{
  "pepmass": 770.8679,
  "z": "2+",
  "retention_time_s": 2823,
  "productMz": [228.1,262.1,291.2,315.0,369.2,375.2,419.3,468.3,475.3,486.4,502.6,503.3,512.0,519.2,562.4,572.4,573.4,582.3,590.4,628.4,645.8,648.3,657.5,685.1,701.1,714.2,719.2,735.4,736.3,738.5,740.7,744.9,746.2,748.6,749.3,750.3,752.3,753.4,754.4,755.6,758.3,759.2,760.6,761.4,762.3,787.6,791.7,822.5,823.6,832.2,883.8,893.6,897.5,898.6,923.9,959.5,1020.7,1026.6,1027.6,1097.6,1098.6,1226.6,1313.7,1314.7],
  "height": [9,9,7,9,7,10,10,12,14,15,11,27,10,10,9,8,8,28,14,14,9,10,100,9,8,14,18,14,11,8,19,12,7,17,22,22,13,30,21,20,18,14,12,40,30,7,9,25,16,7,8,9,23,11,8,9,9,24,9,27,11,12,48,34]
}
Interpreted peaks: y10++ at 657.5, y10 at 1313.7, prec-H2O++ at 761.4, y10 iso1 at 1314.7, y4 at 582.3, y8 at 1097.6, y7 at 1026.6, y6 at 897.5, y11++ at 714.2, y9 at 1226.6, y8 iso1 at 1098.6, y6 iso1 at 898.6, y3 at 419.3, y7 iso1 at 1027.6, b8 at 959.5, b2 at 228.1
Assignment: NISEAEEWYK(cam)SK
Conf.: 50%
Close rivals: NISEAEEWYKSK(cam), 20%
Observed mass: 1539.721 Da

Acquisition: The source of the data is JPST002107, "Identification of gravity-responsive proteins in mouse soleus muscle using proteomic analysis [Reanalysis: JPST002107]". Species sampled: Mus musculus. Recorded for this sample: strain: C57BL/6J; material: soleus muscle; treatment: hypergravity. Proteolysis was carried out with trypsin. Data acquired on LTQ Orbitrap Elite. The fragment scans are low resolution (about ±0.5 m/z).